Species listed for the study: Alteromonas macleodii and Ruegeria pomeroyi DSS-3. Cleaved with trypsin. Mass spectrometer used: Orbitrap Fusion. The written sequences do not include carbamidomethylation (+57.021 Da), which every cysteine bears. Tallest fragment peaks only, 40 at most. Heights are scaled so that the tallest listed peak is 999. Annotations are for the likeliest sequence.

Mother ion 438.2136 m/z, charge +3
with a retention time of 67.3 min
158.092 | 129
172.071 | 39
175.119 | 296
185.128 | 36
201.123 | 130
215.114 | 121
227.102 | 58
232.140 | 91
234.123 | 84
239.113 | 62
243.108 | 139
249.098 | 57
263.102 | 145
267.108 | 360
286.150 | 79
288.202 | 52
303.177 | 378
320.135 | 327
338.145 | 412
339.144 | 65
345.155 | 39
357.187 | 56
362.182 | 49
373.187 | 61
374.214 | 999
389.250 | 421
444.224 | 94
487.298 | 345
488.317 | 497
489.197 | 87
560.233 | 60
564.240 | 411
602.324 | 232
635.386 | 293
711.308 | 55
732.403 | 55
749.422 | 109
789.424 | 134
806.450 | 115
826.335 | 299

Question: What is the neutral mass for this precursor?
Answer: A neutral mass of 1311.619 Da follows from (m/z − 1.00728) × 3.

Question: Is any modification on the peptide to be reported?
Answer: Nope.

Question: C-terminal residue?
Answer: That is arginine (R).

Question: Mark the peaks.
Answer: 175.119 y1+ +R, 232.140 y2+ +G, 303.177 y3+ +A, 374.214 y4+ +A, 487.298 y5+ +I, 602.324 y6+ +D, 267.108 b2+ +HE, 338.145 b3+ +A, 564.240 b5+ +PE, 711.308 b6+ +F, 826.335 b7+ +D, 158.092 y1-NH3+, 215.114 y2-NH3+, 286.150 y3-NH3+, 357.187 y4-NH3+, 249.098 b2-H2O+, 320.135 b3-H2O+, 239.113 a2+, 185.128 internal IA, 227.102 internal PE, 263.102 internal FD, 489.197 internal PEFD

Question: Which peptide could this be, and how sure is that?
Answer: HEAPEFDIAAGR
Probability: 99%

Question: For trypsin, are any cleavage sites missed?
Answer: Missed cleavages: none.

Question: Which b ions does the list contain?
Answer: b2, b3, b5, b6 and b7.

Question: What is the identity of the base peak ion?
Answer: m/z 374.214 is assigned as y4+, that is, the last 4 residues (AAGR), charge 1+.